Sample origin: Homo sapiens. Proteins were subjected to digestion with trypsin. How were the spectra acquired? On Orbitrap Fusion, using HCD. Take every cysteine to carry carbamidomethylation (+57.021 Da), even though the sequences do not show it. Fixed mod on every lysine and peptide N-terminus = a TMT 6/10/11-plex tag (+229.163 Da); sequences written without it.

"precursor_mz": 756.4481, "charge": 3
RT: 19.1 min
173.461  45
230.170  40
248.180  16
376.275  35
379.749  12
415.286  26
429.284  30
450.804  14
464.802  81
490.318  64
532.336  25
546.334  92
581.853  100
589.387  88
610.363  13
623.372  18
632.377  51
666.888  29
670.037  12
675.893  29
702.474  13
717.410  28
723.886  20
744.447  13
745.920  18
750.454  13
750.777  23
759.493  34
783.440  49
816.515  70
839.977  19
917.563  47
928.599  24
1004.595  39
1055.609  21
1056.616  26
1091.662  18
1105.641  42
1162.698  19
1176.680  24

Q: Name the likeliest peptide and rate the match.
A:
#1 KGNVAYATSTGGIVNK - 0.99

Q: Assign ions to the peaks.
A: 230.170 = cleaved tag, 376.275 = y1, 379.749 = b3^2, 429.284 = b4^2, 464.802 = b5^2, 490.318 = y2, 546.334 = b6^2, 581.853 = b7^2, 589.387 = y3, 623.372 = b8-H2O^2, 632.377 = b8^2, 666.888 = b9-H2O^2, 675.893 = b9^2, 702.474 = y4, 717.410 = b10-H2O^2, 745.920 = b11-H2O^2, 750.777 = prec-NH3^3, 759.493 = y5, 783.440 = b12^2, 816.515 = y6, 839.977 = b13^2, 917.563 = y7, 928.599 = b5, 1004.595 = y8, 1091.662 = b6, 1105.641 = y9, 1162.698 = b7, 1176.680 = y10

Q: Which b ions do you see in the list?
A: b3, b4, b5, b6, b7, b8, b9, b12 and b13.

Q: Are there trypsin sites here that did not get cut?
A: The chain stayed uncut after K1, which makes 1.

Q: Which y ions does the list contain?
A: y1, y2, y3, y4, y5, y6, y7, y8, y9 and y10.

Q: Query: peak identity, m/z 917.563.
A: The identity of the m/z 917.563 peak is y7: the last 7 residues (TGGIVNK), charge 1+.